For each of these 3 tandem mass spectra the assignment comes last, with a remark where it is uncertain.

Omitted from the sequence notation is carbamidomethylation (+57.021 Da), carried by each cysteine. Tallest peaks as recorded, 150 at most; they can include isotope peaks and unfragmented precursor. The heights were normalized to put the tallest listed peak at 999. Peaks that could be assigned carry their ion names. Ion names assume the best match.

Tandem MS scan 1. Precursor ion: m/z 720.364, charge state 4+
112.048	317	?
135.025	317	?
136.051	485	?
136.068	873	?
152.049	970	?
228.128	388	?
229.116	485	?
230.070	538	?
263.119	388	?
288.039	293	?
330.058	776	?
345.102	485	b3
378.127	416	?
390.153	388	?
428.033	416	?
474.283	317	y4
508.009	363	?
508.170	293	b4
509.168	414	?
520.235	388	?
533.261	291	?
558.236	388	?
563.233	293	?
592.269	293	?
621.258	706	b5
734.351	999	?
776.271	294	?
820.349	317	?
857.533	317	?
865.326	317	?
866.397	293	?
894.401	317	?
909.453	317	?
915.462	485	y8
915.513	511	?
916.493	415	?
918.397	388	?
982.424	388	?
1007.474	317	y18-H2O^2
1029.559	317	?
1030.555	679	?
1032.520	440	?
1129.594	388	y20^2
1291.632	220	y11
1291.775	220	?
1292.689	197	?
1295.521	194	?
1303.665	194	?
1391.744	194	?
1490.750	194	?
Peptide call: NDDYLILDAVNNQVYVNPTNEVIDK
Reliability: probable
Other contenders: nothing close
Modifications: none
Matched intensity: 16%
Backbone bonds with an ion: 6 of 24
Measured neutral mass: 2877.427 Da

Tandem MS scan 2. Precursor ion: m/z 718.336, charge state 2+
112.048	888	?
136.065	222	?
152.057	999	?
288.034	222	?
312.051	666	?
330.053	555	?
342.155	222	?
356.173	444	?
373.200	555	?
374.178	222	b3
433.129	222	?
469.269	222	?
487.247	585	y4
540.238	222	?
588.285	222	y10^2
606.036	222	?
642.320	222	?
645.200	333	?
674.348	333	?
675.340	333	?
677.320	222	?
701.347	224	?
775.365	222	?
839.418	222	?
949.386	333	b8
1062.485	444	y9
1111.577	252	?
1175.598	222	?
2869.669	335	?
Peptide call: EMLLDAM[Oxidation]ENPEK
Reliability: probable
Other contenders: nothing close
Modifications: oxidation on M7
Matched intensity: 17%
Backbone bonds with an ion: 3 of 11
Measured neutral mass: 1434.657 Da

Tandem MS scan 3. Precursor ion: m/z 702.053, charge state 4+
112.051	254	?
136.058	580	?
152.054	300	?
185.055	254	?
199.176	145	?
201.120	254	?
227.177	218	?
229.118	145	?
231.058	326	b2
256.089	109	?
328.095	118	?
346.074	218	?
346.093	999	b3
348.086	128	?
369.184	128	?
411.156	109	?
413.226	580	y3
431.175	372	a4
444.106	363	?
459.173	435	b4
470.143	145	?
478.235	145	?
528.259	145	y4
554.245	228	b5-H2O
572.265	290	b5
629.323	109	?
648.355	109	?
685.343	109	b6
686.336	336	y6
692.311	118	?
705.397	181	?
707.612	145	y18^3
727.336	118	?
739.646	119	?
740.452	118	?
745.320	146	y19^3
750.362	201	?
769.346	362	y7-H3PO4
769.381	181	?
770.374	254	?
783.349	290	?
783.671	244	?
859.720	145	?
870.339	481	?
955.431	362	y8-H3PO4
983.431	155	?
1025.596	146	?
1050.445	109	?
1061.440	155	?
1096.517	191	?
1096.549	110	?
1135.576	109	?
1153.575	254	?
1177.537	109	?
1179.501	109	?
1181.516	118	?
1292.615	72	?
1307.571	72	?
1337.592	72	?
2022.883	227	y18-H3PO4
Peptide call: DDDILILTADHGCDPTWT[Phospho]GTDHTR
Reliability: uncertain
Other contenders: DDDILILTADHGCDPT[Phospho]WTGTDHTR (outside chance); DDDILILT[Phospho]ADHGCDPTWTGTDHTR (outside chance)
The fragments leave the site open.
Measured neutral mass: 2804.183 Da

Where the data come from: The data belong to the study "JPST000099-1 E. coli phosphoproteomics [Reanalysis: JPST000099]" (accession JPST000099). Sample source (organism): Escherichia coli. The peptides come from proteins digested with trypsin. The measurements were made on TripleTOF 5600.